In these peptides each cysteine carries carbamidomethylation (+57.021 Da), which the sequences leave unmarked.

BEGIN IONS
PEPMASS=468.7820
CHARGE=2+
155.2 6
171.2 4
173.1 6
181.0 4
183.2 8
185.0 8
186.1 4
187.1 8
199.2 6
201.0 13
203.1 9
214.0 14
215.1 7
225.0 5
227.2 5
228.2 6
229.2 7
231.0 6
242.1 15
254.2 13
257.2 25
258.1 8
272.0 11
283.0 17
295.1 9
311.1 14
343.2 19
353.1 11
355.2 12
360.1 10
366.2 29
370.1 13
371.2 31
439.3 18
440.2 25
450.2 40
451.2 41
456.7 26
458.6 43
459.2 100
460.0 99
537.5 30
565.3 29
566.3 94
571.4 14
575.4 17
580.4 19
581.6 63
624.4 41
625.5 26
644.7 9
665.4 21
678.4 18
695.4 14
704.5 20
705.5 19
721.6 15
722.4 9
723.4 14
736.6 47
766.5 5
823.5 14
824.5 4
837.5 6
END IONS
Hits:
1. ISAVSLANR[Label:13C(6)] (confidence 0.99)
Mods: a heavy SILAC label on R9 | Molecular formula: C33[13C]6H71N13O13 | Precursor error: -0.1 ppm | Share of listed intensity explained: 39% | Backbone bonds with an ion: 7 of 8 | Protein: ATP-dependent RNA helicase DHX29 (DHX29, Q7Z478) | Protein positions: 633-641 | Organism: Homo sapiens | Observed mass: 935.549 Da | Order not fixed by the main ion series: S5-L6
Interpreted peaks: 460.0 precursor-H2O++, 566.3 y(5), 736.6 y(7), 624.4 b(7)-H2O, 371.2 b(4), 366.2 y(3), 440.2 b(5)-H2O, 665.4 y(6), 343.2 a(4), 823.5 y(8), 571.4 b(6), 201.0 b(2), 254.2 b(3)-H2O, 272.0 b(3), 295.1 y(2), 183.2 b(2)-H2O, 173.1 a(2), 824.5 y(8) iso1, 181.0 y(1)

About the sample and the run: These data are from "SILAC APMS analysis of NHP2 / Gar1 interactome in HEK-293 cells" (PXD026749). The sample was sourced from Homo sapiens. The sample: strain: HEK293 Flp-In T-REx; material: GFP-Trap immunoprecipitate from whole-cell extract; treatment: doxycycline induction of GFP-tagged bait; time: 3 h induction; extract: SDS-PAGE gel slices, in-gel trypsin digest; mixed silac conditions: parental control cells (light), GFP-NHP2 (medium), GFP-GAR1 (heavy). Protein cleavage by trypsin. Mass spectrometer: LTQ Orbitrap Elite. Fragment masses are of low resolution, good to about 0.5 m/z.